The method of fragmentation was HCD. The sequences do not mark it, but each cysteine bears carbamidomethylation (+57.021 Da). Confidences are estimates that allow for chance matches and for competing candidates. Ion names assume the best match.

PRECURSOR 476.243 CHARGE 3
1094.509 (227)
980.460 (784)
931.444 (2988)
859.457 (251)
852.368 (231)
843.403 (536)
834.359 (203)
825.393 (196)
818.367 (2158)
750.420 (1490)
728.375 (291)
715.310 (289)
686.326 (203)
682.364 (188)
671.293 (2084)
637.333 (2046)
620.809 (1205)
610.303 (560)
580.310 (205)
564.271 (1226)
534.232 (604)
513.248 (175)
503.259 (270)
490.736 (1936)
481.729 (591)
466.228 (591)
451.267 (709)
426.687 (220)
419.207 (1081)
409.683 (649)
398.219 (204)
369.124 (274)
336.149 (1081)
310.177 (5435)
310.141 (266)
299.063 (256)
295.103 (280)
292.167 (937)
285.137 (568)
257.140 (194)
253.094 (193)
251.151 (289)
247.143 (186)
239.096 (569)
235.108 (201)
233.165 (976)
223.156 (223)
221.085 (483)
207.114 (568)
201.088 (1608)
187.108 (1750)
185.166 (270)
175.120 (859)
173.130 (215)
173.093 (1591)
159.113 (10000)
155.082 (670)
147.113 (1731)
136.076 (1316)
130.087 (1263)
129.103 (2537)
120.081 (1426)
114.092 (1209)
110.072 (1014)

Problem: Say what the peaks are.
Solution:
147.113,y1
310.177,y2
728.375,y5
843.403,y6
980.460,y7
490.736,y7²⁺
564.271,y8²⁺
620.809,y9²⁺
187.108,b2
129.103,y1-H2O
130.087,y1-NH3
292.167,y2-H2O
825.393,y6-H2O
481.729,y7-H2O²⁺
159.113,a2
253.094,HD internal
257.140,FH-CO internal
285.137,FH internal
398.219,IFH internal
419.207,DRF internal
513.248,IFHD internal
534.232,DRFD internal
110.072,Imm-H
120.081,Imm-F
136.076,Imm-Y

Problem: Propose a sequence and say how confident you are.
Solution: SVIFHDRFDYK - almost certain, 99%

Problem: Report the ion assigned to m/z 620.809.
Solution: m/z: 620.809 | Ion: y9²⁺ | Description: the last 9 residues (IFHDRFDYK), charge 2+